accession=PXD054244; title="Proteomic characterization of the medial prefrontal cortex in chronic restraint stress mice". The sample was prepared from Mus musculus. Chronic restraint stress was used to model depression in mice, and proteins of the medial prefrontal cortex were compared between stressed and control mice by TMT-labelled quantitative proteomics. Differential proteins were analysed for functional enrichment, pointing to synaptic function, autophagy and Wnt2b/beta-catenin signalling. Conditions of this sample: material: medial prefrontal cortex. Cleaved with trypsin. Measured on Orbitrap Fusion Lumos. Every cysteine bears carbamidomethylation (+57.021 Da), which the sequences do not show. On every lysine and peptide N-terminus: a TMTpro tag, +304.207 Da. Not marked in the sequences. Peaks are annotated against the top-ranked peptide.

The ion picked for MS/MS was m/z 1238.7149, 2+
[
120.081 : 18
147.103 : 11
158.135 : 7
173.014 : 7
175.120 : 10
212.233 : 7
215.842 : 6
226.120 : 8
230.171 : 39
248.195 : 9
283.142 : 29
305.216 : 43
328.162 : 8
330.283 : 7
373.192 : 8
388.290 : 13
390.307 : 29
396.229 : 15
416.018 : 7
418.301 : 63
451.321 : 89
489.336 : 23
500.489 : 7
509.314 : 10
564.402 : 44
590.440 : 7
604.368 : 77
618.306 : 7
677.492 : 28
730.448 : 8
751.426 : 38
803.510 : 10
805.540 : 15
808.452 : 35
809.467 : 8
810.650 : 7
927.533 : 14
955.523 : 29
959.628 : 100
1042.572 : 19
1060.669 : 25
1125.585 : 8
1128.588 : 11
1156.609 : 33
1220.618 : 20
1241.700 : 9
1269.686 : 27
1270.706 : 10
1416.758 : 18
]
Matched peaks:
Imm-F 120.081
int PGQ 283.142
tag ion 305.216
a1 390.307
int PGQL 396.229
b1 418.301
y1 451.321
b2 489.336
int PGQLL 509.314
y2 564.402
b3 604.368
y3 677.492
b4 751.426
y4 805.540
b5 808.452
a6 927.533
b6 955.523
y6 959.628
b7 1042.572
y7 1060.669
b8 1156.609
b9 1269.686
b10 1416.758
Rank 1: IADFGFSNLFTPGQLLK
Probability: 0.99
Runners-up: n/a
PTMs: only the fixed ones | Molecular formula: C105[13C]14H184N22[15N]4O30 | Matched intensity: 76% | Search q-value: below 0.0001 | Precursor neutral mass: 2475.415 Da | Order taken from the database: P12-G13